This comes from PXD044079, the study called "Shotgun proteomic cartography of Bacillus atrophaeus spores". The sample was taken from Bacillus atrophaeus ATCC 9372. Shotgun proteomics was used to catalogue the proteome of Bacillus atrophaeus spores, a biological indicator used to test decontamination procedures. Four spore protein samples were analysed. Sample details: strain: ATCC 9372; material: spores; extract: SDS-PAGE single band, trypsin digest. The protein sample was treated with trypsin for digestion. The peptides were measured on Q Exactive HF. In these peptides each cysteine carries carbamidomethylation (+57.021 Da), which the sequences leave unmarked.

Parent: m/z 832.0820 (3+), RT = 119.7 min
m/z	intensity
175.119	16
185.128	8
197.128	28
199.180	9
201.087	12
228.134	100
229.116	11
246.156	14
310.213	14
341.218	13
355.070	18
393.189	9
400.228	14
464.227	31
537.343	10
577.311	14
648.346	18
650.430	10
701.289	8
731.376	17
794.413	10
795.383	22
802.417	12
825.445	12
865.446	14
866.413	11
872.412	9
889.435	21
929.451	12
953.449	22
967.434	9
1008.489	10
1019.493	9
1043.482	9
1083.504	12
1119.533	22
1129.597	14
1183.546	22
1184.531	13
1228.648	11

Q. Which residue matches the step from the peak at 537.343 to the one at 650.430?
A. Difference 113.087, in line with leucine or isoleucine (L/I) (residue mass 113.084).

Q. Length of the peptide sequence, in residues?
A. The peptide is 24 residues long.

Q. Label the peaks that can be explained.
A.
175.119: y1
246.156: y2
393.189: y3
464.227: y4
577.311: y5
648.346: y6
795.383: y7
866.413: y8
953.449: y9
1183.546: y11
228.134: b2
341.218: b3
537.343: b5
650.430: b6
400.228: y4-CH4SO
802.417: y8-CH4SO
185.128: int AI
197.128: int PV
310.213: int IPV

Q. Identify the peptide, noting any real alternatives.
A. LNIPVISAGMDTVTESAM(ox)AIAM(ox)AR
Posterior probability: 99%

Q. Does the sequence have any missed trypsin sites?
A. Count: 0.

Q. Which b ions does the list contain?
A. b2, b3, b5 and b6.